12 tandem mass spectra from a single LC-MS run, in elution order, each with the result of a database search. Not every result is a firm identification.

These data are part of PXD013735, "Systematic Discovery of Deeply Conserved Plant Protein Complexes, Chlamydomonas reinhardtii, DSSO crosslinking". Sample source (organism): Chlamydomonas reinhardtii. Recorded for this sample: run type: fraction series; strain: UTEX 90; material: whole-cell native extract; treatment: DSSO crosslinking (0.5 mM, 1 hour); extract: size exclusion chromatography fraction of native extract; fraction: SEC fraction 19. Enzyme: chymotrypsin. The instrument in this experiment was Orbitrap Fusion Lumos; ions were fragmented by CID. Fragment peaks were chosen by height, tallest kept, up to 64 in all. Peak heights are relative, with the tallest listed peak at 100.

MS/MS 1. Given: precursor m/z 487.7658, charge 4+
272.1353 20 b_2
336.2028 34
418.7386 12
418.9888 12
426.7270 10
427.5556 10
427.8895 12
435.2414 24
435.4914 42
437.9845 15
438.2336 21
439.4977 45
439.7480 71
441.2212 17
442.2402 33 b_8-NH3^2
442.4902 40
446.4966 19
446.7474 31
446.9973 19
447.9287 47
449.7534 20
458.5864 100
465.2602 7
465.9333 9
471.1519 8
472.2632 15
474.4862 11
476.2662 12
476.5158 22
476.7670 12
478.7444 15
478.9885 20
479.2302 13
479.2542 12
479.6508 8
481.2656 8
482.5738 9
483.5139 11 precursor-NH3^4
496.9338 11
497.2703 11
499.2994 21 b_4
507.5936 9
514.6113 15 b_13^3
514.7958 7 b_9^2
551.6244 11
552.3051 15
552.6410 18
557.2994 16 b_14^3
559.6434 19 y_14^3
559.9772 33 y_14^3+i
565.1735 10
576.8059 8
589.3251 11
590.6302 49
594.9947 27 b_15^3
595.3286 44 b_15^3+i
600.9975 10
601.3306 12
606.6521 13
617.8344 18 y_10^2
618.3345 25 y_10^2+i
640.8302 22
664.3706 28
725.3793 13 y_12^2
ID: RDVKSQVSKPC[Carbamidomethyl]KQQLF
Probability: 0.90

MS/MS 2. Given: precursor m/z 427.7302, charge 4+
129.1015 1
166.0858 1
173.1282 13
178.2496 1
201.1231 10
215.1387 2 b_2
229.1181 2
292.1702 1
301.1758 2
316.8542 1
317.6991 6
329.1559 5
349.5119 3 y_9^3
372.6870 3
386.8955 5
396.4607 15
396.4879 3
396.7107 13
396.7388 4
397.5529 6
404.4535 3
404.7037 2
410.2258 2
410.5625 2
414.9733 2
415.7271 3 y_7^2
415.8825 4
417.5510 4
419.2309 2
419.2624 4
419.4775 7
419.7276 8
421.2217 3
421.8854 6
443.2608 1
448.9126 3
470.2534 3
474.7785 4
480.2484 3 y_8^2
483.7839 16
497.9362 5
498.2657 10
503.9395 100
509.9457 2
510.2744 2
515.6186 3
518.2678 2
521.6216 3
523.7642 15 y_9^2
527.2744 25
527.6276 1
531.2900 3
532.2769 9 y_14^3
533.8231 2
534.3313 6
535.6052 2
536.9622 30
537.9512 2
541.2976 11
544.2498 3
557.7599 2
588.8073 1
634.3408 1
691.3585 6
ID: ITKGYVSEEEAGRRL
Probability: 0.90

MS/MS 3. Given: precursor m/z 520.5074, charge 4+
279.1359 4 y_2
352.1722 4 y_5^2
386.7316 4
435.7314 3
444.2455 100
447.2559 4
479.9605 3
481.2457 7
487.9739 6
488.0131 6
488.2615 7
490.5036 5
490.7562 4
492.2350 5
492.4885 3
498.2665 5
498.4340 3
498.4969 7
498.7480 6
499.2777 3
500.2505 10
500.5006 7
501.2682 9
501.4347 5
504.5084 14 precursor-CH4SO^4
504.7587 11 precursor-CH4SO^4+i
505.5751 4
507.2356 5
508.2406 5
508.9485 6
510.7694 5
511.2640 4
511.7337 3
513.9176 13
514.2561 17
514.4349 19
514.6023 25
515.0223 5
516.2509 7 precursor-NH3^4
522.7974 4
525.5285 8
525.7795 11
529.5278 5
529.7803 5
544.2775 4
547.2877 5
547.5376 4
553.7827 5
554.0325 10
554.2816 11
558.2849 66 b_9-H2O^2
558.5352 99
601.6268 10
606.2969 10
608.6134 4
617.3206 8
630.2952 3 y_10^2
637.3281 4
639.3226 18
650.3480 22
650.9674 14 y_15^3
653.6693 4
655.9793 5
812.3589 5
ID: KKERYDEIANEMRHM[Oxidation]L
Probability: 0.50
Other possibilities: KKERYDEIANEM[Oxidation]RHML (0.35)
The peaks do not settle the modification site.

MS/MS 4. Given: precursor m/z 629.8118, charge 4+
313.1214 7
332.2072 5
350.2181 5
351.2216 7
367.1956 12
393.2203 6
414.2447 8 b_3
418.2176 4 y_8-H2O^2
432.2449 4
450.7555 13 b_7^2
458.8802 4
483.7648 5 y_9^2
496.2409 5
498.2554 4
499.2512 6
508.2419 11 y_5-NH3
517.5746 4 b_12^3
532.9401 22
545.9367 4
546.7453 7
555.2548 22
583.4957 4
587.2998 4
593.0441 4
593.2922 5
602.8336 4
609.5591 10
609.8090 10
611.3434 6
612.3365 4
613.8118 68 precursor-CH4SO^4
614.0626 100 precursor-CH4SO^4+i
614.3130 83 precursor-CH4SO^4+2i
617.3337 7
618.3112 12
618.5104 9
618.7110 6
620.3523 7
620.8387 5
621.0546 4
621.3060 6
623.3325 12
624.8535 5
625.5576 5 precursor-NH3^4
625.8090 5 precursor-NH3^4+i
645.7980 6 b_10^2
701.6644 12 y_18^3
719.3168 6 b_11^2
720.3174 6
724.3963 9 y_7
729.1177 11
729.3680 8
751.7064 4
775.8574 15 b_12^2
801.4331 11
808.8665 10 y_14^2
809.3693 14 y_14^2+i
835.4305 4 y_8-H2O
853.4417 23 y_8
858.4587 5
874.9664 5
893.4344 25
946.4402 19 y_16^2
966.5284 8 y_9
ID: RKEPNFKC[Carbamidomethyl]DDM[Oxidation]IIEAKKGSSF
Probability: 0.90

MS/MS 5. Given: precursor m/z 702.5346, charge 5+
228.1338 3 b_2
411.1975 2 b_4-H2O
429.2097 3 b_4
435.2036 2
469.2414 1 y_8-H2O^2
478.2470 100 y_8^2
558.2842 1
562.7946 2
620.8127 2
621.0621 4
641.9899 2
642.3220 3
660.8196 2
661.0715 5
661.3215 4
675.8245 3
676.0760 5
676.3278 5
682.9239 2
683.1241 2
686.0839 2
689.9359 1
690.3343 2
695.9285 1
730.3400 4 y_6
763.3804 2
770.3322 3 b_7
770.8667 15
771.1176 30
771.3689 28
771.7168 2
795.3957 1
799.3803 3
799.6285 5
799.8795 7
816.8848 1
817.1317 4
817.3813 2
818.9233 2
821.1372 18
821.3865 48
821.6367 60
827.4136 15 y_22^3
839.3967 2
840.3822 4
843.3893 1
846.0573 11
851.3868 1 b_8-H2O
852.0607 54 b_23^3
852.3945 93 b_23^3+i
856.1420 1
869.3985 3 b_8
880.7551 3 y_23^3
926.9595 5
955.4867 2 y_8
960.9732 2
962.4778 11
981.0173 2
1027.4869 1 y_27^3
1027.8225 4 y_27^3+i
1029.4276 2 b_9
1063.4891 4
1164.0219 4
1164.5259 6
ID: VQSNPDEVC[Carbamidomethyl]PAGWKPGDKTM[Oxidation]KPDPKGSKEYF
Probability: 0.90

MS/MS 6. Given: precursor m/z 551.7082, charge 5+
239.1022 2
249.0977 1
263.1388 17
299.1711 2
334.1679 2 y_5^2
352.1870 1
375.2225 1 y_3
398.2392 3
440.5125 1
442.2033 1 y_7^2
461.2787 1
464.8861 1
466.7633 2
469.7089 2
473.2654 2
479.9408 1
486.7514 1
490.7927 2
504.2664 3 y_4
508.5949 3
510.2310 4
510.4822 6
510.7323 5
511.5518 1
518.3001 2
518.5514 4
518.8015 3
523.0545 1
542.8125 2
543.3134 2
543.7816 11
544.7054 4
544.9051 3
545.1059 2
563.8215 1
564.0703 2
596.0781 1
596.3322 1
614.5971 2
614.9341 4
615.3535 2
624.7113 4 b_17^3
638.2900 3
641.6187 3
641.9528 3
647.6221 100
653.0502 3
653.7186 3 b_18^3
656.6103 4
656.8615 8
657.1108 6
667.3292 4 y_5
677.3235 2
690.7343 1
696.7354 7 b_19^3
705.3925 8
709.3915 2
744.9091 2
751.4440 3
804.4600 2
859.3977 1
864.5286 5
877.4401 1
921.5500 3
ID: VTNIRTRKGLKPEPAPLSEYEDKL
Probability: 0.60

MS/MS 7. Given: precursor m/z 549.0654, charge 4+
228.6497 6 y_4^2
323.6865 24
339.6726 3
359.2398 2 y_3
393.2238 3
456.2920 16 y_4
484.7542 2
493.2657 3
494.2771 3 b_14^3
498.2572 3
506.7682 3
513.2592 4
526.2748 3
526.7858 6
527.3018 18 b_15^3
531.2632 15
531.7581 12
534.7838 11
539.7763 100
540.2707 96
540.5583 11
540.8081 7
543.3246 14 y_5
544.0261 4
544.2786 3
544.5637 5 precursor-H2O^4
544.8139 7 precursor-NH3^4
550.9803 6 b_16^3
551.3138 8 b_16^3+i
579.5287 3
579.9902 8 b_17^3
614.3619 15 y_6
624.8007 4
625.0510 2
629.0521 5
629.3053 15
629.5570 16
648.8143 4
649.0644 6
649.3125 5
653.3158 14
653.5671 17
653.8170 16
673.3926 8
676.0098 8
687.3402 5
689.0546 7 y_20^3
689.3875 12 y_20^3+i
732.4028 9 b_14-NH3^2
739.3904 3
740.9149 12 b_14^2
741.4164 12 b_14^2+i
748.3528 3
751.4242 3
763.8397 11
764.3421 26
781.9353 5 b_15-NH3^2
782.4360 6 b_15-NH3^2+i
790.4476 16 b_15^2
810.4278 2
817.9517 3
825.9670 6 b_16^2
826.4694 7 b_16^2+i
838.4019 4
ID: KAELGDRLRLAGEAVASPARL
Probability: 0.90

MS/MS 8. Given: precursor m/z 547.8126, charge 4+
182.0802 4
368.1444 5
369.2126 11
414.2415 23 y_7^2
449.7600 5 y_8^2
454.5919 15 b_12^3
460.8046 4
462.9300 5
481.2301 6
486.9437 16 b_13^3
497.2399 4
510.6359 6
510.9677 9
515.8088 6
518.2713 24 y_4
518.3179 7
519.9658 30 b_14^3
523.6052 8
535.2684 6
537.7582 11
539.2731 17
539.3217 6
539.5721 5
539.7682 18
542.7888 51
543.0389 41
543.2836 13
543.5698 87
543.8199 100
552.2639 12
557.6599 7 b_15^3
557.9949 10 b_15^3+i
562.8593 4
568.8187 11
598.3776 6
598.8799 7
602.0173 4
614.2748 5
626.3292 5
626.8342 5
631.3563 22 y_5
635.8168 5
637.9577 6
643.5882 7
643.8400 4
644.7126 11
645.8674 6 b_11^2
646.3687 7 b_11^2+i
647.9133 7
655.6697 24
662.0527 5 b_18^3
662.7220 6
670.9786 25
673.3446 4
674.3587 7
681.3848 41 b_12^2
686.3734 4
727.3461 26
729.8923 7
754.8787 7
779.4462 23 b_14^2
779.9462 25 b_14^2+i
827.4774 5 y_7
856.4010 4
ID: RLTVGLDRHLEAPVIGKQW
Probability: 0.90

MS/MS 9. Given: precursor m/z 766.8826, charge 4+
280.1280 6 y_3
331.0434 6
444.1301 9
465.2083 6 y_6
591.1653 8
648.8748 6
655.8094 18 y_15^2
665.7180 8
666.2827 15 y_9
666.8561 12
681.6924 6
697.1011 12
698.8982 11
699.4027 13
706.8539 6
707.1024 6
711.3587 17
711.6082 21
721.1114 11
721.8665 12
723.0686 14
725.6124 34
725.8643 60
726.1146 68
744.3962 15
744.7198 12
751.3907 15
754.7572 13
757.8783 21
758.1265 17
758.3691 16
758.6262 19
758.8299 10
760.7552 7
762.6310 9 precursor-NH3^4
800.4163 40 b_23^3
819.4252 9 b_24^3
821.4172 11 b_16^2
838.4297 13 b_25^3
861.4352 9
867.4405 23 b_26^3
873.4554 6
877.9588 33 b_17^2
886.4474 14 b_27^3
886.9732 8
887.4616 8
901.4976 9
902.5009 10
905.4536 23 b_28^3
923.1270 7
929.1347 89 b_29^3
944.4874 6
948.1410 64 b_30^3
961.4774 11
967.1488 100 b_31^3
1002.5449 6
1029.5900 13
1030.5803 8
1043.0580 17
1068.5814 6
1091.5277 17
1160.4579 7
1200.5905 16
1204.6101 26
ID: IGEGKPVVGLRTDM[Oxidation]DGLPIHEPAGGSGGAGGF
Probability: 0.90

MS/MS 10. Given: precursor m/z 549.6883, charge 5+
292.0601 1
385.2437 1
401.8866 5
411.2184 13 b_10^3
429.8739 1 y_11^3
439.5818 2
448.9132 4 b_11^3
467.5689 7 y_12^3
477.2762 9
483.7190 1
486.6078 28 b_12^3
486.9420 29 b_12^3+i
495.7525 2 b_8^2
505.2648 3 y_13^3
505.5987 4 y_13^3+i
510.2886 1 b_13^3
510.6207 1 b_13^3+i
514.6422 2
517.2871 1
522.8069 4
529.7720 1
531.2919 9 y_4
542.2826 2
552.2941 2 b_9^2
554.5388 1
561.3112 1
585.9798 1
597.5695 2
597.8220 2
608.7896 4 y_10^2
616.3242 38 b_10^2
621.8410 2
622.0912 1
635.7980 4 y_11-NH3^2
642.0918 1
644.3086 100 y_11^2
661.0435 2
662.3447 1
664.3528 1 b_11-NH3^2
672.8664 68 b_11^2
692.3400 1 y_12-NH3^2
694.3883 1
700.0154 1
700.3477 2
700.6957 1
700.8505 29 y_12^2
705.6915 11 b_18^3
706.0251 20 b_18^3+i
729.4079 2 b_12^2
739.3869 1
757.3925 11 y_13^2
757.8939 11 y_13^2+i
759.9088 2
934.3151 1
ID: VEEPRHIEIQIIADHYGNVVHLY
Probability: 0.90

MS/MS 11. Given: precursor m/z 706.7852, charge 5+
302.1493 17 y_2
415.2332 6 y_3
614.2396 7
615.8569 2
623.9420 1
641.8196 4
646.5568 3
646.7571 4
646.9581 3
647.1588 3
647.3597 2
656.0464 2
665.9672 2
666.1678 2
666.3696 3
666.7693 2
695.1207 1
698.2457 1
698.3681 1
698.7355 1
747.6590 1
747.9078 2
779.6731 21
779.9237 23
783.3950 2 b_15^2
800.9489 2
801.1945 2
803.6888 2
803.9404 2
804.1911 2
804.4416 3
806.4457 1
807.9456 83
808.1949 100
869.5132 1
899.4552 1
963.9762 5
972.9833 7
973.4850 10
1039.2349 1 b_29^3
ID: AADVKIVDDSHISVDGKQIKIVSSRDPLQLPW
Probability: 0.60

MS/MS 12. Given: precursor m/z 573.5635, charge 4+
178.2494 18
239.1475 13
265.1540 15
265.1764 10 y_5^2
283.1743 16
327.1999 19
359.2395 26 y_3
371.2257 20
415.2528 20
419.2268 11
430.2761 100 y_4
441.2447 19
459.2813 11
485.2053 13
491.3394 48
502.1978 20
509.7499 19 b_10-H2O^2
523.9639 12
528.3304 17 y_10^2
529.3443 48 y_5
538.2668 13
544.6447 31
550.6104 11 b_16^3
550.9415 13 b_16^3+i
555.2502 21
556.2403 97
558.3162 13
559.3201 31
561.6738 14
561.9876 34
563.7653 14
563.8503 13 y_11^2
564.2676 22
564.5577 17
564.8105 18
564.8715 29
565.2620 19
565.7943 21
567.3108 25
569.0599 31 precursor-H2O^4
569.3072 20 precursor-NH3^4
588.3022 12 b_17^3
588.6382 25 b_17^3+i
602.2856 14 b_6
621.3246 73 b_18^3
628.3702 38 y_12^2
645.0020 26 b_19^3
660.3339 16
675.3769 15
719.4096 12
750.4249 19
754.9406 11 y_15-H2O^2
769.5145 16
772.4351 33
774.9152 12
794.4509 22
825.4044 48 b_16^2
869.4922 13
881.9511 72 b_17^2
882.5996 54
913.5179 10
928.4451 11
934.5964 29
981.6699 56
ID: SARTADYGTLEAAVDKLVAARL
Probability: 0.90